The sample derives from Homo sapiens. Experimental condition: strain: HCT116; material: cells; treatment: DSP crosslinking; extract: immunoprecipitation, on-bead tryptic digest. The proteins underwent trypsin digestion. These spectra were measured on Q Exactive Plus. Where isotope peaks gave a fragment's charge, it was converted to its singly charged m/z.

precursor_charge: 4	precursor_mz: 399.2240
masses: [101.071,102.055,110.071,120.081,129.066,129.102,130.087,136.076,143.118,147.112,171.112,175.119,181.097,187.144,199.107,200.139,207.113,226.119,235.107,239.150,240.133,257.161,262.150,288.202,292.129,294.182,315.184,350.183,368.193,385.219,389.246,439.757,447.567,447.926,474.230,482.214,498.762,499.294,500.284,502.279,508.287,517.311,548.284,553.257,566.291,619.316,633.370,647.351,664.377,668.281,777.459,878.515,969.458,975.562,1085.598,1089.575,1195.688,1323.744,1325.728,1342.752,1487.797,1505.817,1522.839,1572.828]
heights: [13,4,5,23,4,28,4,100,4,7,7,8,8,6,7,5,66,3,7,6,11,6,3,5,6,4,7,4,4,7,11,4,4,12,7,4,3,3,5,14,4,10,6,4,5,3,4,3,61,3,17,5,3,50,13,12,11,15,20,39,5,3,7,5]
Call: AYQKQPTIFQNKK (very high)
Elemental formula: C73H116N20O20; Theoretical neutral mass: 1592.8675 Da; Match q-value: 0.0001; Protein match: Small ribosomal subunit protein uS17 (RPS11, P62280); Residues: 9-21
Ions assigned:
101.071 imm Q
120.081 imm F
129.102 y1-18
130.087 y1-17
136.076 imm Y
147.112 y1
171.112 int PT-28
181.097 int PT-18
199.107 int PT
207.113 a2
226.119 int QP
235.107 b2
257.161 int QK
292.129 int YQ
350.183 b6-17(2+)
385.219 int QKQ
389.246 y3
439.757 y7(2+)
474.230 b4-17
499.294 y4-18
500.284 y4-17
508.287 y12(3+)
517.311 y4
548.284 int YQKQ
619.316 b5
647.351 y5-17
664.377 y5
777.459 y6
878.515 y7
975.562 y8
1085.598 y9-18
1342.752 y11-17
1505.817 y12-17
1522.839 y12